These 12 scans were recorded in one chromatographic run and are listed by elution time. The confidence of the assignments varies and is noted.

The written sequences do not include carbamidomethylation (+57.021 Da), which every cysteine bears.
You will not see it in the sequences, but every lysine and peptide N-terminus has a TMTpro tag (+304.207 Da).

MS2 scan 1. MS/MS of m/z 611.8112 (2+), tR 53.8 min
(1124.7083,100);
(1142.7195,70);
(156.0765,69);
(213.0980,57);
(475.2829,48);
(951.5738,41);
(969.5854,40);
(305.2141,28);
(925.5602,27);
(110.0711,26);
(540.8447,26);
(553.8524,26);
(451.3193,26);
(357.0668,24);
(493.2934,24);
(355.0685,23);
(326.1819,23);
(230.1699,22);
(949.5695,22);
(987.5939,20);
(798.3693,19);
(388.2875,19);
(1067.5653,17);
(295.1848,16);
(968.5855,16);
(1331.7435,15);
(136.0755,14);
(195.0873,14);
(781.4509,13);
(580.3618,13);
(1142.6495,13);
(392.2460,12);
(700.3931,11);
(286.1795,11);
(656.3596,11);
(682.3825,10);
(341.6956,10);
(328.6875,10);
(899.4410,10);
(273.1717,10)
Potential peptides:
1. TS[+79.9663]PQVLGH (medium, 80%)
2. T[+79.9663]SPQVLGH (very low, 15%)
The doubt is over which residue is modified.
Peak assignments (first sequence): imm. H 110.07, y1 156.08, y2-H2O 195.09, y2 213.10, whole tag 305.21, y3 326.18, b2-H3PO4 475.28, b4-H3PO4 700.39, b4 798.37

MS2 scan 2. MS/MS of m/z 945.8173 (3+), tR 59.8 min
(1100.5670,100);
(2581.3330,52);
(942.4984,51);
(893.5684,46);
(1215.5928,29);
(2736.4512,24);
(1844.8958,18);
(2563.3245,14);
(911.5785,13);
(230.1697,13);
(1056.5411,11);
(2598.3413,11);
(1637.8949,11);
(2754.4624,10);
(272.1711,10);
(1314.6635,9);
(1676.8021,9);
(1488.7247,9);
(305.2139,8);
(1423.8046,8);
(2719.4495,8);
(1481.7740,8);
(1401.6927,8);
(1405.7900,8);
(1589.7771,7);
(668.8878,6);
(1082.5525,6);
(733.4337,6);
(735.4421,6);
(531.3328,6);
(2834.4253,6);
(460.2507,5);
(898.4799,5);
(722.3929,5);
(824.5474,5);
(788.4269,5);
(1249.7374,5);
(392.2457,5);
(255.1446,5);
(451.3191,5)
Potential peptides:
1. SKSPASTSS[+79.9663]VN[+0.9840]GTPGSQLSTPR (fairly high, 90%)
Cleavages seen: 10 of 21
Peak assignments: y2-NH3 255.14, y2 272.17, whole tag 305.21, b1 392.25, y4 460.25, b5-H2O^2+ 531.33, b8-H2O^2+ 668.89, y7 788.43, b2 824.55, b3-H2O 893.57, b13-H3PO4^2+ 898.48, b3 911.58, y9 942.50, y11-H2O 1082.55, y11 1100.57, y12 1215.59, b7-H2O 1249.74, y13 1314.66, b9-H3PO4 1423.80, b11-H3PO4 1637.89, b21-H3PO4 2563.32

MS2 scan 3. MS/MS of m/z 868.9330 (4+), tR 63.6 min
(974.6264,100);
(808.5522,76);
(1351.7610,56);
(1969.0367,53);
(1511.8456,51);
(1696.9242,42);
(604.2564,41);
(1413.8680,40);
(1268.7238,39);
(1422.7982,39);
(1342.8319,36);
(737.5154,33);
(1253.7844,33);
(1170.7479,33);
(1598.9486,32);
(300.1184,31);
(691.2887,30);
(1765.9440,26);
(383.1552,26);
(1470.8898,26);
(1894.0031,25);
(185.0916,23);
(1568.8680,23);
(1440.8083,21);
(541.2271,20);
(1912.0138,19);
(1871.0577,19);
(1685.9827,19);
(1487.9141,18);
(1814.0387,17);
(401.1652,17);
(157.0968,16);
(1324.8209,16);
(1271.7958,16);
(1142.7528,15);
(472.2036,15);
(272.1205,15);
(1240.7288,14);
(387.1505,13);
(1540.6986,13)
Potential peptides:
1. KAPS[+79.9663]PVTAAGQSQGPGPSSSTTVSPSDTAN (fairly high, 90%)
Cleavages seen: 11 of 29; Peptide ends: one end was not made by the enzyme
Peak assignments: internal PS-CO 157.10, internal PS 185.09, internal PSD 300.12, internal SPSD 387.15, internal PSDT 401.17, internal PSDTA 472.20, y6 604.26, y7 691.29, b1 737.52, b2 808.55, b4-H3PO4 974.63, b6-H3PO4 1170.75, a6 1240.73, b6 1268.72, b7-H3PO4 1271.80, b8-H3PO4 1342.83, b7-H2O 1351.76, b9-H3PO4 1413.87, b8-H2O 1422.80, b8 1440.81, b10-H3PO4 1470.89, b9 1511.85, b10 1568.87, b11-H3PO4 1598.95, b12-H3PO4 1685.98, b11 1696.92, b12-H2O 1765.94, b13-H3PO4 1814.04, b14-H3PO4 1871.06, b13-H2O 1894.00, b13 1912.01, b14 1969.04

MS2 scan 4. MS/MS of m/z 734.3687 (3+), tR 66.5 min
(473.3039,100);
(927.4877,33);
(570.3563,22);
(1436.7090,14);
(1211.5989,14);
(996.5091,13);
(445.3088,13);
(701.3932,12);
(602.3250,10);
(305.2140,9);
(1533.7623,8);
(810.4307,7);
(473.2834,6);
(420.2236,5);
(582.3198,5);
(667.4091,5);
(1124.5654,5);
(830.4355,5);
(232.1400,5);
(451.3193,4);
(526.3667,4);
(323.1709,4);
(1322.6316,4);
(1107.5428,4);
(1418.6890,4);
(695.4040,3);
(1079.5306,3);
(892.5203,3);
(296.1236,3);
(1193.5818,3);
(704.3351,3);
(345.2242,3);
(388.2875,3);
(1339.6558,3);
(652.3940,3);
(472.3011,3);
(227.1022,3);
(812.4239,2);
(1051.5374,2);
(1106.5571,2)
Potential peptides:
1. PAPPPQSQS[+79.9663]PEVEQLGR (fairly high, 95%)
Cleavages seen: 11 of 16
Peak assignments: internal PE 227.10, y2 232.14, whole tag 305.21, internal PPQ 323.17, y3 345.22, internal PPPQ 420.22, a2 445.31, y4 473.28, b2 473.30, b3 570.36, y5 602.33, b4 667.41, y6 701.39, y7-H2O 812.42, y7 830.44, b6 892.52, y8 927.49, y9-H3PO4 996.51, y10-H3PO4 1124.57, y11-H3PO4 1211.60, y12-H3PO4 1339.66, y13-H3PO4 1436.71, y14-H3PO4 1533.76

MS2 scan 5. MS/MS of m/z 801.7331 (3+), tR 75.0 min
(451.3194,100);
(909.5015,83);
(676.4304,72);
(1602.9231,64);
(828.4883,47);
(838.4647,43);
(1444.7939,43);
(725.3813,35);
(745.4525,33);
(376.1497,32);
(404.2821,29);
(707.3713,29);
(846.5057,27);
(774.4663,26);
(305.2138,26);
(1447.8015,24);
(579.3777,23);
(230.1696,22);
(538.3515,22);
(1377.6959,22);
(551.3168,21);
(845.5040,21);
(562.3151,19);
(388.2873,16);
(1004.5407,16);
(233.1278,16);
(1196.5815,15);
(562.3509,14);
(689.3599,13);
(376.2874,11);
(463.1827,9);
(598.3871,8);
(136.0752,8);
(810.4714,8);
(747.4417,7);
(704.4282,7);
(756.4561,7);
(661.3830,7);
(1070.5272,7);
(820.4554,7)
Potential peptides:
1. VM[+15.9949]SSLAPYN[+0.9840]SST[+79.9663]SPQK with an M+1 precursor (low, 60%)
2. VM[+15.9949]SSLAPYNSSTS[+79.9663]PQK with an M+2 precursor (very low, 30%)
Peak assignments (first sequence): imm. Y 136.08, whole tag 305.21, internal PYN[+0.9840] 376.15, a1 376.29, b1 404.28, y1 451.32, internal PYN[+0.9840]S 463.18, b2 551.32, y2-NH3 562.35, y2 579.38, b4-CH4SO 661.38, y3 676.43, b4-H2O 707.37, b4 725.38, y4-H2O 745.45, b5-CH4SO 774.47, a5 810.47, b5-H2O 820.46, b5 838.46, b6-CH4SO 845.50, y5-H3PO4 846.51, b6 909.50

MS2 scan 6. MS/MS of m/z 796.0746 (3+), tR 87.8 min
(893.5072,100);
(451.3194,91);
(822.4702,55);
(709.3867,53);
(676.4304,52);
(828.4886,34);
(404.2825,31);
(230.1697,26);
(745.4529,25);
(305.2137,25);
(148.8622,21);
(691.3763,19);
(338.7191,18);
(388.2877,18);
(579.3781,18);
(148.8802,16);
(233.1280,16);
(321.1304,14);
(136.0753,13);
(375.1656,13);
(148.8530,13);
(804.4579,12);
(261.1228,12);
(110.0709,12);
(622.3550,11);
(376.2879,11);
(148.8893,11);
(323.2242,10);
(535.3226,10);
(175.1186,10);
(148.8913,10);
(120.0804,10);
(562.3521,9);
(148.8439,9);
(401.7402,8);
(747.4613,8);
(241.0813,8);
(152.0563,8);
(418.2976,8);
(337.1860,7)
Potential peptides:
1. VMSSLAPYNSSTS[+79.9663]PQK with an M+1 precursor (fairly high, 85%)
2. something unlisted (very low, 15%)
Cleavages seen: 9 of 15
Peak assignments: imm. Y 136.08, internal PY-CO 233.13, internal PY 261.12, whole tag 305.21, y3^2+ 338.72, internal PYN 375.17, a1 376.29, b1 404.28, y1 451.32, b2 535.32, y2-NH3 562.35, y2 579.38, b3 622.36, y3 676.43, b4-H2O 691.38, b4 709.39, y4-H3PO4 745.45, b5-H2O 804.46, b5 822.47, b6 893.51

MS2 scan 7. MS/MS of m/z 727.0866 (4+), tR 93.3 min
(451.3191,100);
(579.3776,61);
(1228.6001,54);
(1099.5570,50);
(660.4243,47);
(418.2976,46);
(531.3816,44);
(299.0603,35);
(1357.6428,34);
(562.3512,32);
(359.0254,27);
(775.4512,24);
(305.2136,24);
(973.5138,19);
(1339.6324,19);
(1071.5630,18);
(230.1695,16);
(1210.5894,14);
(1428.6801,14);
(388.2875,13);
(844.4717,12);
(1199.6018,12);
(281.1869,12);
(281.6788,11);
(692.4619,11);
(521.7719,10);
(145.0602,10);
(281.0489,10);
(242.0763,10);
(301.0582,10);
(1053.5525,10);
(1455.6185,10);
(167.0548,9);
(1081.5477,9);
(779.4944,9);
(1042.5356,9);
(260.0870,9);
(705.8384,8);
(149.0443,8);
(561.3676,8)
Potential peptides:
1. LLEDS[+79.9663]ES[+79.9663]GEEAVGSN[+0.9840]GSSLQK (fairly high, 90%)
Cleavages seen: 8 of 20
Peak assignments: internal GS 145.06, internal GSN[+0.9840]-H2O 242.08, internal GSN[+0.9840] 260.09, y2-NH3^2+ 281.68, whole tag 305.21, b1 418.30, y1 451.32, b2 531.38, y2-H2O 561.37, y2-NH3 562.35, y2 579.38, b3 660.42, y3 692.46, b4 775.45, y4 779.49, b5-H3PO4 844.47, b6-H3PO4 973.51, b10-H3PO4 1455.62

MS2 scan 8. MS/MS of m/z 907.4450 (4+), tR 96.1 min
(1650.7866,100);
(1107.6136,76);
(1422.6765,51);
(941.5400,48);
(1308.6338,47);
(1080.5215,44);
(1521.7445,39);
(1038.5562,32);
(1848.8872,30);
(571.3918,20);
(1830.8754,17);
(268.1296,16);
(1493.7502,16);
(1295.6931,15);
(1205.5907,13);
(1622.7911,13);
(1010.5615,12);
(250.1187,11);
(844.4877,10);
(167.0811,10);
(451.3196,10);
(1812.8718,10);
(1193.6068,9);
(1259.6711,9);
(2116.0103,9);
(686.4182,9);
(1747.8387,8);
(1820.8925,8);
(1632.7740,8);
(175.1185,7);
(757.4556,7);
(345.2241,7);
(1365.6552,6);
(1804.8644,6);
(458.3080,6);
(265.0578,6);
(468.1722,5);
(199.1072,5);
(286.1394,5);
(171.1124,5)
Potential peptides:
1. RDTSSNDIN[+0.9840]GGVEPT[+79.9663]PSTVSTPSPSADLLGLR with an M+1 precursor (fairly high, 90%)
Cleavages seen: 16 of 31
Peak assignments: internal LG 171.11, y1 175.12, internal TP 199.11, internal IN[+0.9840]G 286.14, y3 345.22, y4 458.31, y5 571.39, y6 686.42, y7 757.46, y8 844.49, y9 941.54, y10-H2O 1010.56, b7 1080.52, y11-H2O 1107.61, b8 1193.61, y13-H2O 1295.69, b9 1308.63, b10 1365.66, b11 1422.68, a12 1493.75, b12 1521.74, a13 1622.79, b13-H2O 1632.77, b13 1650.79, b14 1747.84, b15-H3PO4 1830.88, b18-H3PO4 2116.01

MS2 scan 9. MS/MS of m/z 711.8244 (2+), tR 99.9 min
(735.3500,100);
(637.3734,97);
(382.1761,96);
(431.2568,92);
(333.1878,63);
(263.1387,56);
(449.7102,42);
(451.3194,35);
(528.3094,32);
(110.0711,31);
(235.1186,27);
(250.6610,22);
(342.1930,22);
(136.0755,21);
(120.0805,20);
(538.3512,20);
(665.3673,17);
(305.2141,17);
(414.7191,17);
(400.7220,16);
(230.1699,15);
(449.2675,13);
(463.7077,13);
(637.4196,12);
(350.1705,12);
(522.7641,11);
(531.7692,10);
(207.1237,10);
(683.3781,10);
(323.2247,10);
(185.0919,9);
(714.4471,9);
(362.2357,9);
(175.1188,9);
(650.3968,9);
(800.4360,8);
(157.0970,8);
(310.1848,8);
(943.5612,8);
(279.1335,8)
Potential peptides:
1. GS[+79.9663]PHYFSPF (high, 98%)
Cleavages seen: 5 of 8; Peptide ends: one end was not made by the enzyme
Peak assignments: imm. H 110.07, imm. F 120.08, imm. Y 136.08, internal SP-CO 157.10, internal SP 185.09, internal PH-CO 207.12, internal PH 235.12, y2 263.14, whole tag 305.21, b4-H3PO4^2+ 333.19, y3 350.17, b1 362.24, b4^2+ 382.18, b5-H3PO4^2+ 414.72, b2-H3PO4 431.26, b5^2+ 463.71, b3-H3PO4 528.31, b7-H3PO4^2+ 531.77, b4-H3PO4 665.37

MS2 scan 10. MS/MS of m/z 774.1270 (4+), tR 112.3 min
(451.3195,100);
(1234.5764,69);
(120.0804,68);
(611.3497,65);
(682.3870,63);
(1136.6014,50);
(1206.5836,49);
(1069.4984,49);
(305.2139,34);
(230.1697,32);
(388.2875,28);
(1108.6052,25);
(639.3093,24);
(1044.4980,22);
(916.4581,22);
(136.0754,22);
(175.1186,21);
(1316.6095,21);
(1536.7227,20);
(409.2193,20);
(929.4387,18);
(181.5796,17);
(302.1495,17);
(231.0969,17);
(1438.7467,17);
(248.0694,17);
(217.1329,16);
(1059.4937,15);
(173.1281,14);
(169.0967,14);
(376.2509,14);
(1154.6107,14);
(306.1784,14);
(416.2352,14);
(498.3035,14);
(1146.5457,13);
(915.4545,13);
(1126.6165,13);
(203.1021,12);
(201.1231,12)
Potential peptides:
1. SRS[+79.9663]VDSAFPFGLQGNTEYLTEFSR with an M+1 precursor (medium, 65%)
2. S[+79.9663]RSVDSAFPFGLQGNTEYLTEFSR with an M+1 precursor (very low, 25%)
The doubt is over which residue is modified.
Peak assignments (first sequence): imm. F 120.08, imm. Y 136.08, y1 175.12, internal PFG 302.15, whole tag 305.21, y3 409.22, b5-H3PO4^2+ 416.24, y5 639.31, y7 915.45, y7 isotope 916.46, b5 929.44, y8 1044.50, b7-H2O 1069.50, b8-H3PO4 1136.60, a8 1206.58, b8 1234.58, y11 1316.61

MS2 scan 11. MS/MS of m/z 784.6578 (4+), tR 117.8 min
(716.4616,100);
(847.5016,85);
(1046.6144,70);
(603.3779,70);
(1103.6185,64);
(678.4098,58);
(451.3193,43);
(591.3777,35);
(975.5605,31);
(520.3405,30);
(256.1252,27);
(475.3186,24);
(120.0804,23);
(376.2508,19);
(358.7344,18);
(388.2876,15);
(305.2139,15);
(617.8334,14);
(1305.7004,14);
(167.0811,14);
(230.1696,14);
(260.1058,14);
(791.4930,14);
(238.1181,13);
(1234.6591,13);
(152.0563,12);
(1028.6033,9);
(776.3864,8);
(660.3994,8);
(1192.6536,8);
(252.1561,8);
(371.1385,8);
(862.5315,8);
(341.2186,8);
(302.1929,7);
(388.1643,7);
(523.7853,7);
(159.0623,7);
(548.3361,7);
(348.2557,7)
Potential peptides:
1. AVQLMQQMANSN[+0.9840]GSILPSALSAS[+79.9663]K (medium, 80%)
2. AVQLMQQMAN[+0.9840]SNGSILPSALSAS[+79.9663]K (very low, 5%)
Peak assignments (first sequence): internal MQ 260.11, whole tag 305.21, internal VQL 341.22, a1 348.26, b1 376.25, internal MQQ 388.16, y1 451.32, b2 475.32, y2-H3PO4 520.34, y3-H3PO4 591.38, b3 603.38, y4-H3PO4 678.41, b4 716.46, y4 776.39, y5-H3PO4 791.49, b5 847.50, y6-H3PO4 862.53, b6 975.56, y8-H3PO4 1046.61, b7 1103.62, b8 1234.66, b9 1305.70

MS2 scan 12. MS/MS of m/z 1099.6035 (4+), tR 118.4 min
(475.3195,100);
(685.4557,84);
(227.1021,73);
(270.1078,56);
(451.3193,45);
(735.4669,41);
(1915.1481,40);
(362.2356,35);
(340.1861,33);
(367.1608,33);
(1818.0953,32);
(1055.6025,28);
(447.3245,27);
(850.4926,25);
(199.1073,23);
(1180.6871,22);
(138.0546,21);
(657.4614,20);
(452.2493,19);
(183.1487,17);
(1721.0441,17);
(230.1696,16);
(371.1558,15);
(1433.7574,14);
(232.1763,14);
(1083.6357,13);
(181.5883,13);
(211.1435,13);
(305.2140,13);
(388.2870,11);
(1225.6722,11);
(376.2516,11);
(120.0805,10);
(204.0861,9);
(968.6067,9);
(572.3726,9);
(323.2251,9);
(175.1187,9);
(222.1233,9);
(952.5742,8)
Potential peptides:
1. GIPLPTGDT[+79.9663]SPEPELLPGDPLPPPKEVIN[+0.9840]GNIK (fairly high, 90%)
Cleavages seen: 11 of 32
Peak assignments: internal IP-CO 183.15, internal PT 199.11, internal IP 211.14, internal PE 227.10, internal PGD 270.11, whole tag 305.21, internal PEL 340.19, b1 362.24, internal PGDP 367.16, internal PTGD 371.16, a2 447.32, y1 451.32, b2 475.32, b3 572.37, a4 657.46, b4 685.46, y4 735.47, y5 850.49, internal PPPKEV 952.57, internal PPKEVI 968.61, b8 1055.60, b10-H3PO4 1225.67, y10 1721.04, y11 1818.10, y12 1915.15

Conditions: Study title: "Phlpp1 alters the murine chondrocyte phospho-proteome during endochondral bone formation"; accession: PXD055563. Source organism: Mus musculus. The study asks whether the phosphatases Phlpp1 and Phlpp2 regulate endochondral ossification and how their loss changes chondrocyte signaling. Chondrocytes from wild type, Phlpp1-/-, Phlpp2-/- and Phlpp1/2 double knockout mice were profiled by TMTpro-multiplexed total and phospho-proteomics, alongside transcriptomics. Conditions of this sample: material: chondrocytes; extract: phosphopeptide enriched (Fe-NTA); fraction: 12. Digest: trypsin. Instrument = Orbitrap Fusion Lumos.